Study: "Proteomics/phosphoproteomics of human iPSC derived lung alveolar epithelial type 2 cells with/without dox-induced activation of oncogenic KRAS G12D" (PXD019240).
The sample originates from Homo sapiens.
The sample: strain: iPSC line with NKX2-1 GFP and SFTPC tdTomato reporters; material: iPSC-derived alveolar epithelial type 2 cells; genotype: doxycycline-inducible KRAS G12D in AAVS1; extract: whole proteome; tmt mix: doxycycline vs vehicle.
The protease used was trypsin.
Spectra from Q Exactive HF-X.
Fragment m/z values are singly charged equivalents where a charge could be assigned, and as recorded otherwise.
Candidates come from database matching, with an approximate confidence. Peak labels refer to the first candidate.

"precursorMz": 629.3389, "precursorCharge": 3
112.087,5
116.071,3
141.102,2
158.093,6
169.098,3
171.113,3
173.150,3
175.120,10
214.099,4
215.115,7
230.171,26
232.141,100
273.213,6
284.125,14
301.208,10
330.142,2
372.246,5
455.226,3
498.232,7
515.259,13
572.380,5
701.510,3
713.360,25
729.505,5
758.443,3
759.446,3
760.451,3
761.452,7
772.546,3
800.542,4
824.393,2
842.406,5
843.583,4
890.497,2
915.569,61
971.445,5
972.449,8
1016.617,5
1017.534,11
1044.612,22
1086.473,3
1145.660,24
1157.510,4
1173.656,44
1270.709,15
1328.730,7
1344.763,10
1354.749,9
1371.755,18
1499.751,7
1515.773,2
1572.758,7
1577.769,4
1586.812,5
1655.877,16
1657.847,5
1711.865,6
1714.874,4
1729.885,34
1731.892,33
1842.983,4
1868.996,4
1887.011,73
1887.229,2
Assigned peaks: 175.12 is y1+ +R; 232.14 is y2+ +G; 515.26 is y5+ +PAD; 713.36 is y7+ +PT; 842.41 is y8+ +E; 971.45 is y9+ +E; 1086.47 is y10+ +D; 1157.51 is y11+ +A; 301.21 is b1+ +(+229.16)-A; 372.25 is b2+ +A; 729.51 is b3+ +K(+229.16); 800.54 is b4+ +A; 915.57 is b5+ +D; 1044.61 is b6+ +E; 1173.66 is b7+ +E; 1270.71 is b8+ +P; 1371.76 is b9+ +T; 158.09 is y1-NH3+; 215.12 is y2-NH3+; 330.14 is y3-NH3+; 498.23 is y5-NH3+; 824.39 is y8-H2O+; 273.21 is a1+; 701.51 is a3+; 772.55 is a4+; 1016.62 is a6+; 1145.66 is a7+; 141.10 is internal PA-CO; 169.10 is internal PA; 284.13 is internal PAD; 112.09 is R-NH3 immonium; 230.17 is whole tag
Candidate: (+229.16)-AAK(+229.16)ADEEPTPADGR
Match confidence: secure, 99%
Modifications: a TMT 6/10/11-plex tag on the N-terminus and a TMT 6/10/11-plex tag on K3; Calculated monoisotopic mass: 1884.9947 Da; Precursor error: +0.1 ppm; Intensity explained: 61%; Protein match: Uncharacterized protein KIAA1143 (KIAA1143, Q96AT1); Location: 81-94; Observed mass: 1884.995 Da; Stretches of unproven order: P10-D12